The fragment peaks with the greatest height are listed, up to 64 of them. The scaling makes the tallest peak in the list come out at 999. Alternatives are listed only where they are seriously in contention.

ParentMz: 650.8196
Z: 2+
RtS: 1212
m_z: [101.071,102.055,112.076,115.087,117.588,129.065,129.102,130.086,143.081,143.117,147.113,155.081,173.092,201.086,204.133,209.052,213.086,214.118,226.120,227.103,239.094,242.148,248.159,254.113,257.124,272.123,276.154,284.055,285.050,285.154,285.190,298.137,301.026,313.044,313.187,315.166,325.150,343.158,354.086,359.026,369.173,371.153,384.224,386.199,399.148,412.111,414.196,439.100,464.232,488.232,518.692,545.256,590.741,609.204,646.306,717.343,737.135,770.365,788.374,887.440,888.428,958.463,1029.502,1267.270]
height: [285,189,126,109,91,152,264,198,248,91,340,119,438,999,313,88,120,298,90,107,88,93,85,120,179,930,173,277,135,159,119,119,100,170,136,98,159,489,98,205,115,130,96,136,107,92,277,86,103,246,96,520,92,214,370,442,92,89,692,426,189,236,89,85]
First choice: AEAAAVAATGPDEK
Match probability: 0.99
Molecular formula: C54H89N15O22; Theoretical neutral mass: 1299.6307 Da; Explained intensity: 66%; Backbone bonds with an ion: 11 of 13; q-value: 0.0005; Taxon: Nitrospira moscoviensis; Measured neutral mass: 1299.625 Da; Residues whose order the peaks leave open: A1-E2, P11-D12
Matched peaks:
| m/z | ion |
|---|---|
| 147.113 | y1 |
| 276.154 | y2 |
| 488.232 | y4 |
| 545.256 | y5 |
| 646.306 | y6 |
| 717.343 | y7 |
| 788.374 | y8 |
| 887.440 | y9 |
| 1029.502 | y11 |
| 201.086 | b2 |
| 272.123 | b3 |
| 343.158 | b4 |
| 414.196 | b5 |
| 129.102 | y1-H2O |
| 130.086 | y1-NH3 |
| 770.365 | y8-H2O |
| 254.113 | b3-H2O |
| 325.150 | b4-H2O |
| 173.092 | a2 |
| 315.166 | a4 |
| 386.199 | a5 |
| 115.087 | int. AA-CO |
| 143.081 | int. AA |
| 155.081 | int. GP |
| 213.086 | int. PD |
| 214.118 | int. AAA |
| 242.148 | int. AAV |
| 313.187 | int. AAAV |
| 371.153 | int. TGPD |
| 399.148 | int. GPDE |
| 102.055 | immonium E |

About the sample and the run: Source species: Nitrospira moscoviensis. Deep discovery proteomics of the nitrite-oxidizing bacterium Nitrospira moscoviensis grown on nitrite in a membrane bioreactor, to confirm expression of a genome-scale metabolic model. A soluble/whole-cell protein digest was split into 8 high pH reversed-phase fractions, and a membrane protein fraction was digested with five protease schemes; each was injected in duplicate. Enzyme used for proteolysis: trypsin. These spectra were measured on Q Exactive.